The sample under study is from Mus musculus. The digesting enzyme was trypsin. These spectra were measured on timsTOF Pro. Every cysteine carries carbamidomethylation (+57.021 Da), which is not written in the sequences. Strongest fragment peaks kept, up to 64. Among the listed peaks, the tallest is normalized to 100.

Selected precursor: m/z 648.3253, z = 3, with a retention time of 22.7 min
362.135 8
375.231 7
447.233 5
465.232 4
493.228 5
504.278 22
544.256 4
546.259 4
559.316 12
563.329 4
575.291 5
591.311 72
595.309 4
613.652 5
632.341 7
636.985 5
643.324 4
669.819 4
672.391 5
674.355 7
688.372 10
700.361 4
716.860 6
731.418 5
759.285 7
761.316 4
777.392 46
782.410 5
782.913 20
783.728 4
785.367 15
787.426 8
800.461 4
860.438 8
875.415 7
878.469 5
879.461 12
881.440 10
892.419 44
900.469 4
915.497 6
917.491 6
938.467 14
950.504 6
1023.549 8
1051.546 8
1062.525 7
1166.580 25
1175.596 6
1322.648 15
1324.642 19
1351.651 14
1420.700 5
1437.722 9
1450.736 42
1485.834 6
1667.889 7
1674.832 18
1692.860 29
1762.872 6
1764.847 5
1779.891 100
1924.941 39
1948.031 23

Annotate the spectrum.
375.231 is y3 | 504.278 is y4 | 591.311 is y5 | 777.392 is y6 | 892.419 is y7 | 1062.525 is y9 | 1322.648 is y11 | 1450.736 is y12 | 782.410 is y13^2 | 1692.860 is y14 | 1779.891 is y15 | 493.228 is b4 | 881.440 is b7 | 938.467 is b8 | 1051.546 is b9 | 1166.580 is b10 | 716.860 is y12-18^2 | 1674.832 is y14-18 | 1762.872 is y15-17 | 362.135 is b3-18 | 700.361 is b6-18 | 465.232 is a4 | 1023.549 is a9 | 546.259 is internal PYGLD

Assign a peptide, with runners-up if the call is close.
YSEIKPYGLDWSELSR - secure, 99%

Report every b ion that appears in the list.
b4, b7, b8, b9 and b10.